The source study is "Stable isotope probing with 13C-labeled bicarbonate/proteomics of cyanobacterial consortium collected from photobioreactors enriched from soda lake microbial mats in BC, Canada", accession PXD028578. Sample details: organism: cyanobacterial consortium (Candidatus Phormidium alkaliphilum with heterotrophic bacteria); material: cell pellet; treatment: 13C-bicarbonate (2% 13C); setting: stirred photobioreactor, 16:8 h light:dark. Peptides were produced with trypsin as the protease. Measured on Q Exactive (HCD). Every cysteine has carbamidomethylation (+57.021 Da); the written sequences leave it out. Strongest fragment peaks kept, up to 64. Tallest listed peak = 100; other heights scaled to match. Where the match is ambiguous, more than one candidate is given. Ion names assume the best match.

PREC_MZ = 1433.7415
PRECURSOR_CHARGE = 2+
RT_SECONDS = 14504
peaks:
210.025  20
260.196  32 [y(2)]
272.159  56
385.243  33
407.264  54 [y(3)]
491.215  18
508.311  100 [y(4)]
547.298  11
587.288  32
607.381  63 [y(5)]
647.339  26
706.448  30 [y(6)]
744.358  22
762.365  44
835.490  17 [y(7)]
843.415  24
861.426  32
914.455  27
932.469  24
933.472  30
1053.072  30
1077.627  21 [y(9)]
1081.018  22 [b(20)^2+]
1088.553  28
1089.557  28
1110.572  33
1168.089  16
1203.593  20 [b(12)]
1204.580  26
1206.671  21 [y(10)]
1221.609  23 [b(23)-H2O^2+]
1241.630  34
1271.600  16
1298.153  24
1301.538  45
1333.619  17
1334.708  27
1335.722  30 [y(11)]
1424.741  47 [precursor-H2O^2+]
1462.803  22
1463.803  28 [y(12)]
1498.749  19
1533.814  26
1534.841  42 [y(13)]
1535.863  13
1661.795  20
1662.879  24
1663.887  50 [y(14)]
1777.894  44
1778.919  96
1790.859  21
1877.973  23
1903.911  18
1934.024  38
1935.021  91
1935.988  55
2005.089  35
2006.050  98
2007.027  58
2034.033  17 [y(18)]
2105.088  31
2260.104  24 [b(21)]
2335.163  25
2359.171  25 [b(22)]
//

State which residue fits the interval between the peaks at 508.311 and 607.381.
The spacing comes out at 99.070. That corresponds to valine (V), residue mass 99.068.

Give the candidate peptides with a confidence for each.
TGVVFDDVAGIEEAKEELQ(deam)EVVTFLK, 0.85; or another sequence or form, 0.15

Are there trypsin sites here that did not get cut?
After K15; 1 in total.